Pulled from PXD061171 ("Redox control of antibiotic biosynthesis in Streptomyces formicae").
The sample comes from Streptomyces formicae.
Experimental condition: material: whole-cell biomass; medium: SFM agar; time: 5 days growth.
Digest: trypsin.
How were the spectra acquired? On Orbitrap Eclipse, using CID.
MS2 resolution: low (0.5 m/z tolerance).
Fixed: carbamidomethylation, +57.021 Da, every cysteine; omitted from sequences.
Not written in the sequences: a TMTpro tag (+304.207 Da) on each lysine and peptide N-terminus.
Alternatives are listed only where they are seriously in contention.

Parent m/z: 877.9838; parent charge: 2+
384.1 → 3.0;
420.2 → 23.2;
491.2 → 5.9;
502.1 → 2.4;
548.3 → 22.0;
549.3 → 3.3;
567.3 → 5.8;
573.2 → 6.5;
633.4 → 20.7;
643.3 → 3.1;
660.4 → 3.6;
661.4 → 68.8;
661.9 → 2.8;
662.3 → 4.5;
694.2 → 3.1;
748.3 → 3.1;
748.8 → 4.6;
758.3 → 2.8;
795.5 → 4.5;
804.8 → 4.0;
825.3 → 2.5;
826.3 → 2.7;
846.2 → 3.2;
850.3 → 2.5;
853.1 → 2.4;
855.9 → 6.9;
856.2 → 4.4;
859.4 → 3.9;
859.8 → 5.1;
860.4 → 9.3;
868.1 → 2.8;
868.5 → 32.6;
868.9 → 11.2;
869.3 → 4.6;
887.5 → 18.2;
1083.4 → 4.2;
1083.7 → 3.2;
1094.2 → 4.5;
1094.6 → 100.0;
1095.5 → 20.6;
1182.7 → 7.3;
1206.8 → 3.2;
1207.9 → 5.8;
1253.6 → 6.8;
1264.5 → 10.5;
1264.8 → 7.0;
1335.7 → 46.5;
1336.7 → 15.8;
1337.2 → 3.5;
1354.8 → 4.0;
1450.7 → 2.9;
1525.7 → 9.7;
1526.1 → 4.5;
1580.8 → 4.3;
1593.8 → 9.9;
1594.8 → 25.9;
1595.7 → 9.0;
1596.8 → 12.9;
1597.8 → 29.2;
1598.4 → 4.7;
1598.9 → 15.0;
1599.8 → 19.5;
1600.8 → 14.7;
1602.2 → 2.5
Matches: {"DAGLPEPVVATPER": "99%"}
Monoisotopic mass: 1753.9535 Da; Precursor error: -0.3 ppm; Intensity explained: 60%; Backbone bonds with an ion: 11 of 13; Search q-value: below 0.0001; From protein: 2-C-methyl-D-erythritol 4-phosphate cytidylyltransferase (ispD, A0A291QAN3); Protein's organism: Streptomyces formicae; Precursor neutral mass: 1753.953 Da; Residues the ladder does not order: P7-V8, P12-E13
Peak annotations: [(502.1, "y4+"), (573.2, "y5+"), (868.5, "y8+"), (1094.6, "y10+"), (1264.5, "y12+"), (1335.7, "y13+"), (420.2, "b1+"), (491.2, "b2+"), (548.3, "b3+"), (661.4, "b4+"), (758.3, "b5+"), (887.5, "b6+"), (1083.4, "b8+"), (1182.7, "b9+"), (1253.6, "b10+"), (1354.8, "b11+"), (1580.8, "b13+"), (384.1, "y3-NH3+"), (643.3, "b4-H2O+"), (633.4, "a4+"), (859.4, "a6+"), (868.9, "prec-H2O++"), (549.3, "b3+ iso1"), (1095.5, "y10+ iso1")]